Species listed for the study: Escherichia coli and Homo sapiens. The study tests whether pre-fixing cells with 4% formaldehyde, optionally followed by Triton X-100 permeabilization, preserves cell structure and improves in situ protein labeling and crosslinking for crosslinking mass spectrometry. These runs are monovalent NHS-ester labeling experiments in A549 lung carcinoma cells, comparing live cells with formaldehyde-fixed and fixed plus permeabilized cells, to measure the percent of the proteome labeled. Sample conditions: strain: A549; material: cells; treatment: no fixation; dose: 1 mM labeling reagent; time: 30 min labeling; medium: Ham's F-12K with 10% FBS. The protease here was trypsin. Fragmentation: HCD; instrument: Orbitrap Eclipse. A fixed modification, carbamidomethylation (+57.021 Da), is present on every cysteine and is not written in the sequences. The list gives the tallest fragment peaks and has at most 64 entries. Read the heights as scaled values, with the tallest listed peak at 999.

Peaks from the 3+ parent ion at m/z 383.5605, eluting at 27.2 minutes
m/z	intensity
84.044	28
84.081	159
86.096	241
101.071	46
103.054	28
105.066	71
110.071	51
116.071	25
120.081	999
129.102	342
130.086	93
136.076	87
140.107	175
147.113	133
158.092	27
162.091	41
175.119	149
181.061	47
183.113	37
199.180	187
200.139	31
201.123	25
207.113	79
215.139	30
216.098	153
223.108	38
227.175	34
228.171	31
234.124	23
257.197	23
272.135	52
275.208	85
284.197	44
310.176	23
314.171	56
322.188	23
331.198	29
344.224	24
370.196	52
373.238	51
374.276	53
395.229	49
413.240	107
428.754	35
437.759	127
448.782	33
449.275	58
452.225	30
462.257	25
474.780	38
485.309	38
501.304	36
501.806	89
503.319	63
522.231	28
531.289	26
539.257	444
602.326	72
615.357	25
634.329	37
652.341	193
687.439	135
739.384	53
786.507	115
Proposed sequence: FSQVK[Propionyl]EVKK [fairly high, 90%]
Precursor error: -0.4 ppm; Matched intensity: 47%; Backbone bonds with an ion: 7 of 8; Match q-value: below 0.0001; Source protein: Glutathione reductase, mitochondrial (GSR, P00390); Position in protein: 292-300; Organism: Homo sapiens; Observed mass: 1147.660 Da; Order not shown by the fragments: S2-Q3
Ions assigned:
84.044	28	imm. E-H2O
84.081	159	imm. K-NH3
86.096	241	none
101.071	46	imm. Q
103.054	28	none
105.066	71	none
110.071	51	none
116.071	25	none
120.081	999	imm. F
129.102	342	y1-H2O
130.086	93	y1-NH3
136.076	87	none
140.107	175	none
147.113	133	y1
158.092	27	none
162.091	41	none
175.119	149	none
181.061	47	none
183.113	37	none
199.180	187	none
200.139	31	none
201.123	25	none
207.113	79	a2
215.139	30	none
216.098	153	none
223.108	38	none
227.175	34	none
228.171	31	none
234.124	23	none
257.197	23	y2-H2O
272.135	52	none
275.208	85	y2
284.197	44	none
310.176	23	none
314.171	56	none
322.188	23	none
331.198	29	none
344.224	24	y5²⁺
370.196	52	none
373.238	51	none
374.276	53	y3
395.229	49	VK[Propionyl]E-H2O internal
413.240	107	VK[Propionyl]E internal
428.754	35	none
437.759	127	none
448.782	33	y7-H2O²⁺
449.275	58	y7-NH3²⁺
452.225	30	none
462.257	25	none
474.780	38	none
485.309	38	y4-H2O
501.304	36	y8²⁺
501.806	89	none
503.319	63	y4
522.231	28	none
531.289	26	none
539.257	444	none
602.326	72	none
615.357	25	none
634.329	37	none
652.341	193	none
687.439	135	y5
739.384	53	none
786.507	115	y6